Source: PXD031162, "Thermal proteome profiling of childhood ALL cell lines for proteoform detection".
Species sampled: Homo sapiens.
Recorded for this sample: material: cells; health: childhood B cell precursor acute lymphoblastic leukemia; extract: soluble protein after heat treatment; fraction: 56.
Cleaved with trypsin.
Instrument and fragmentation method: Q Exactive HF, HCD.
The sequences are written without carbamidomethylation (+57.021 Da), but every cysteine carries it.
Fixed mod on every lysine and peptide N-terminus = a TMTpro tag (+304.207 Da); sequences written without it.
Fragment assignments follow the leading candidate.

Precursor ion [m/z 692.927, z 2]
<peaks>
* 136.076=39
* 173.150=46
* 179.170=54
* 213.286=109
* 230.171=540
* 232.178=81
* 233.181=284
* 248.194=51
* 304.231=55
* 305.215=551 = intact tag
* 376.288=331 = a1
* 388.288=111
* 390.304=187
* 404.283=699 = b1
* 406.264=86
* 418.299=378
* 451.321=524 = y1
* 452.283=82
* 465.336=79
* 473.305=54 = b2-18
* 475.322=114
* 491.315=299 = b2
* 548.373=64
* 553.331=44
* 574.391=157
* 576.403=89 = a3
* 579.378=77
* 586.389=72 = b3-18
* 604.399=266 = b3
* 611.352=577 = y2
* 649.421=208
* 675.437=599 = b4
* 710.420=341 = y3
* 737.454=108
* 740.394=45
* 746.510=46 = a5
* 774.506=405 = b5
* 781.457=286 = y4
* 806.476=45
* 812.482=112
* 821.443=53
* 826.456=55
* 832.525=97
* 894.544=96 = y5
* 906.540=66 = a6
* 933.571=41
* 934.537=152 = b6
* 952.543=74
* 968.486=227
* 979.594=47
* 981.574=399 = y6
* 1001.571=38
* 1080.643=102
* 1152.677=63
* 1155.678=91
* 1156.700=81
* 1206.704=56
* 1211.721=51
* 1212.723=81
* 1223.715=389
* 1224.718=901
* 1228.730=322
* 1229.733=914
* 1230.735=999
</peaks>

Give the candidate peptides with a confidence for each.
VSLAVCK
Match confidence: very high
Also possible: nothing close

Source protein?
Gamma-enolase (ENO2, P09104), residues 114 to 120; the same sequence is also encoded elsewhere (other genes: 2).

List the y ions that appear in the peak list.
y1, y2, y3, y4, y5 and y6.